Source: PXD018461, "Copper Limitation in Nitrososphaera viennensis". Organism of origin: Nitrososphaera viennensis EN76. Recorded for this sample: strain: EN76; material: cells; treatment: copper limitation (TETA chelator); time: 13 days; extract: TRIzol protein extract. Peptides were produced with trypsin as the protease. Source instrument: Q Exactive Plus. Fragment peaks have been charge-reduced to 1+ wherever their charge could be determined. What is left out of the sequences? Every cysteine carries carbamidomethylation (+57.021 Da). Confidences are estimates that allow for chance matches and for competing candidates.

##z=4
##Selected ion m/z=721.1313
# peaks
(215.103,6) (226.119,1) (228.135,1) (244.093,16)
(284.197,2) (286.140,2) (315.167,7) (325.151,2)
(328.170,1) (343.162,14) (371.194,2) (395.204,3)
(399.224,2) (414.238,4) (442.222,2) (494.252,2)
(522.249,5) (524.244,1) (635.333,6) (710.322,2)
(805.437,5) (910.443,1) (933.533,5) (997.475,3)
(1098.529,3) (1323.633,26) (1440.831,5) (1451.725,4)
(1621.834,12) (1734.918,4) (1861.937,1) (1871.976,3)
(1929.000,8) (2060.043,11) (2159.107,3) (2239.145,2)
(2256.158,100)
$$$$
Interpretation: AIVDAGVPVMGHIGLKPQTSSLWEGYR
Confidence: confident, 99%
Alternatives: none
Modifications: none
Molecular formula: C130H205N35O37S
Calculated monoisotopic mass: 2880.4956 Da
Precursor error: +0.2 ppm
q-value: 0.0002
From protein: 3-methyl-2-oxobutanoate hydroxymethyltransferase (panB, A0A060HQJ9)
Residues: 130-156
Neutral mass: 2880.496 Da
Peak annotations: y3 at 395.204, y4 at 524.244, y5 at 710.322, y7 at 910.443, y8 at 997.475, y9 at 1098.529, y11 at 1323.633, y12 at 1451.725, y14 at 1621.834, y15 at 1734.918, y16 at 1871.976, y17 at 1929.000, y18 at 2060.043, y19 at 2159.107, y20 at 2256.158, b3 at 284.197, b4 at 399.224, y20-NH3 at 2239.145, VD internal at 215.103, PQ internal at 226.119, AGV internal at 228.135, DAG internal at 244.093, VDA internal at 286.140, PVM internal at 328.170, VDAG internal at 343.162, PVMGH internal at 522.249, PVMGHI internal at 635.333